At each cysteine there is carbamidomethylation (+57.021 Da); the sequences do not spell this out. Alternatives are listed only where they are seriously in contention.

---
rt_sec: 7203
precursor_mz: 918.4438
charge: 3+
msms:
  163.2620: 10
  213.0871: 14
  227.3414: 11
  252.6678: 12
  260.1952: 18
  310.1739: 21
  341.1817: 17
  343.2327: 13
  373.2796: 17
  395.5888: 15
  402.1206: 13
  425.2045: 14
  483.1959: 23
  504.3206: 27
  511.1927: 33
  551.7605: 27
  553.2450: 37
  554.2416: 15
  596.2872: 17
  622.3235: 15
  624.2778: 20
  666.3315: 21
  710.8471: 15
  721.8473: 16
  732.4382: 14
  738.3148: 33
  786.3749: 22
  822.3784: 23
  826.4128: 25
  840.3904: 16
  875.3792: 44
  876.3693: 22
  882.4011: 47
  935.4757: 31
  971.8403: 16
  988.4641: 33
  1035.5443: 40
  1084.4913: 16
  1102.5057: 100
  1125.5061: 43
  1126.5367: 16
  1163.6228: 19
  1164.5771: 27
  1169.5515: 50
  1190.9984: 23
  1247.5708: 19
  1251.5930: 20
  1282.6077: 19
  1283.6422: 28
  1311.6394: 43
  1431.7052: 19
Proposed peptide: [Gln->pyro-Glu]-QFDHLNHLNPDKFESTDLDMLIK [99%]
Chemical formula: C123H185N31O39S; Share of listed intensity explained: 56%; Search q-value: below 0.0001; Protein: Nucleobindin-2 (NUCB2, P80303); Residues: 138-160; Taxon: Homo sapiens; Neutral mass: 2752.310 Da
Peak assignments:
213.0871  int. PD
252.6678  y4(2+)
260.1952  y2
310.1739  y5(2+)
341.1817  int. PDK
373.2796  y3
483.1959  a4
504.3206  y4
511.1927  b4
551.7605  b9(2+)
624.2778  b5
721.8473  b12(2+)
732.4382  y6
738.3148  b6
786.3749  b13-18(2+)
826.4128  y14(2+)
875.3792  b7
988.4641  b8
1035.5443  y9
1084.4913  b9-18
1102.5057  b9
1125.5061  b19(2+)
1164.5771  y10
1247.5708  b21(2+)
1311.6394  y11

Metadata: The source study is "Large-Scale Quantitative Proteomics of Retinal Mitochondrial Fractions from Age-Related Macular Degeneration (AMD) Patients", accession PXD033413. Sample organism: Homo sapiens. Conditions of this sample: material: retinal pigment epithelium, organelle-enriched fraction; clinical group: no AMD (Minnesota Grading System stage 1). The protein sample was treated with trypsin for digestion. Mass spectrometer: Orbitrap Fusion Lumos.